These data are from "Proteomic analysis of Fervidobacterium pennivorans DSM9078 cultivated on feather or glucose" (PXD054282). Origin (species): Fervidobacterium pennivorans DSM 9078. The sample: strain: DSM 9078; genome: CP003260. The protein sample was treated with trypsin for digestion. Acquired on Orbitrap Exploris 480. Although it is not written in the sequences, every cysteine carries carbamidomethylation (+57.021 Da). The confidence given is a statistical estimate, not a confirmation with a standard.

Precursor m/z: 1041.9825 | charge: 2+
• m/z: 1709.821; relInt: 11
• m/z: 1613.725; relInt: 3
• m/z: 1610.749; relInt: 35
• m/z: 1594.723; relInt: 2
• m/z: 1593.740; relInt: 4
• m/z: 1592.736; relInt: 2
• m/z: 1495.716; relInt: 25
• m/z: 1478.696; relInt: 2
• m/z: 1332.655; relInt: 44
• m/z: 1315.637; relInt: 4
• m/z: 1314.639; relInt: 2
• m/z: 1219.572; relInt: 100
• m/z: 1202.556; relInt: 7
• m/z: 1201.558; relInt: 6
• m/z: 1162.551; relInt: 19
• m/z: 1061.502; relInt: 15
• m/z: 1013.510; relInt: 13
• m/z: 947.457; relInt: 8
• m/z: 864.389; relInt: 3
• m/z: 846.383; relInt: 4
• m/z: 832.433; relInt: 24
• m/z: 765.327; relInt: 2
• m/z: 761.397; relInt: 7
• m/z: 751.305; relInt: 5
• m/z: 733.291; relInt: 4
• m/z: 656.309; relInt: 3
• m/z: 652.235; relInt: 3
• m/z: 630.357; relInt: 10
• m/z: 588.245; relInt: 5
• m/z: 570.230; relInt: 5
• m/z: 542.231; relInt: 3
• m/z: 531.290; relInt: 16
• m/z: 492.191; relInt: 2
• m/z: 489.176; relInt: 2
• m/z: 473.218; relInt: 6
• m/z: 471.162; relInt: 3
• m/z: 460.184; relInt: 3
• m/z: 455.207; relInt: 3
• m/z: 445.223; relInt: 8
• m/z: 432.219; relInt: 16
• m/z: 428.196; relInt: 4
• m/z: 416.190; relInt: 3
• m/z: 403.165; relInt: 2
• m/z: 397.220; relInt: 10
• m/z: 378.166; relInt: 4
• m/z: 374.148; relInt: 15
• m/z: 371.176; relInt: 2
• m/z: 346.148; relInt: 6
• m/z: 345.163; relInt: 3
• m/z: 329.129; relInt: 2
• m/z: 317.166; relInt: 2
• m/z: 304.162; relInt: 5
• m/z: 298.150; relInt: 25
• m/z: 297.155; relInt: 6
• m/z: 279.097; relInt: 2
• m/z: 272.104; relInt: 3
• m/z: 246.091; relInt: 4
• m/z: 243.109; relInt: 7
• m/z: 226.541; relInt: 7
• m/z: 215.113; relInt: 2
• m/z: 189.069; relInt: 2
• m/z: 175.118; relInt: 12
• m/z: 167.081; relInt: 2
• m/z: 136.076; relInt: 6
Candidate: GAGGMVDYLGTNDAMVVQER
Conf.: 99%
Alternative assignments: none found
Chemical formula: C86H139N25O31S2 | Precursor error: -0.3 ppm | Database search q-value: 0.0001 | From protein: Probable butyrate kinase (buk, H9UAE4) | Neutral mass: 2081.950 Da
Ions assigned: y11 (1219.572), y12 (1332.655), y14 (1610.749), y13 (1495.716), y7 (832.433), y10 (1162.551), y3 (432.219), y4 (531.290), y9 (1061.502), b5 (374.148), y1 (175.118), y15 (1709.821), y5 (630.357), y8 (947.457), a6 (445.223), y6 (761.397), y11-NH3 (1202.556), b4 (243.109), b6 (473.218), imm. Y (136.076), y11-H2O (1201.558), b8 (751.305), y2 (304.162), b7 (588.245), b7-H2O (570.230), b9-H2O (846.383), int(GGM) (246.091), y14-H2O isotope (1593.740), y12-NH3 (1315.637), b8-H2O (733.291), int(VDY) (378.166), b9 (864.389), b6-H2O (455.207), y12-H2O (1314.639), y14-H2O (1592.736), int(GMVD) (403.165), int(GM) (189.069), int(DY) (279.097), a4 (215.113), y13-NH3 (1478.696)